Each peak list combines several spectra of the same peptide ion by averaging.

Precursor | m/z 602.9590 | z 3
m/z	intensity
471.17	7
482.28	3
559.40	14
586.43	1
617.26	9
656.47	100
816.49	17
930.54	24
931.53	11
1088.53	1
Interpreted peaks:
| m/z | ion |
|---|---|
| 559.40 | y5 |
| 656.47 | y6 |
| 816.49 | y7 |
| 930.54 | y8 |
| 617.26 | b6 |
| 471.17 | b5-H2O |
| 931.53 | y8 13C |
Possible sequences: {"EAGC[+57.0215]AQLFNC[+57.0215]PVTAIR": "90%"}
Mods: carbamidomethylation on C4 and carbamidomethylation on C10
Formula: C76H123N23O24S2
Intensity explained: 97%
From protein: N-methyl-L-tryptophan oxidase (solA, P40874)
Protein positions: 161-176
Organism: Escherichia coli
Residues whose order the peaks leave open: E1-Q6, L7-F8, V12-R16

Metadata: Biological source: Escherichia coli. Spectra were acquired by HCD fragmentation. Low-resolution MS/MS; allow 0.5 m/z on fragment masses.